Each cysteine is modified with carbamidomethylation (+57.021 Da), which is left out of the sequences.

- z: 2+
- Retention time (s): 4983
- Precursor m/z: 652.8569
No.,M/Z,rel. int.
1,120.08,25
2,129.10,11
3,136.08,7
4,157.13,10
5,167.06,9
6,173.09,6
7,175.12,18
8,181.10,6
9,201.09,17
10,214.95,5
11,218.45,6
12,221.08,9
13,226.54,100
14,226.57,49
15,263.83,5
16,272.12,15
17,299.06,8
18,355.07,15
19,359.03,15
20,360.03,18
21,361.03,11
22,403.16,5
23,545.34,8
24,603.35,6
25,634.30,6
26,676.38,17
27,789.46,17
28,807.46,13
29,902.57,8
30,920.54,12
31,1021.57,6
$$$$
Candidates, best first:
  AEAMLIMASVIR - 0.99
Order not shown by the fragments: A1-E2, A8-I11
Fragment assignments:
175.12: y1
545.34: y5
676.38: y6
789.46: y7
201.09: b2
272.12: b3
403.16: b4
173.09: a2

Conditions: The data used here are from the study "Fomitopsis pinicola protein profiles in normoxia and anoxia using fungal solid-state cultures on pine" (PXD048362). The sample material stems from Fomitopsis pinicola. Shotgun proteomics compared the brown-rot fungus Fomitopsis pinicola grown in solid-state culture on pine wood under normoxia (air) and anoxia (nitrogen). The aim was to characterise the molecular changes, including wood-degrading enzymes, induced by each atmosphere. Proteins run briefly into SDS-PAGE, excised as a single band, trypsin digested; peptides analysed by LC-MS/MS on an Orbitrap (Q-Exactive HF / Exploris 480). Digested with trypsin. MS/MS acquired on Orbitrap Exploris 480.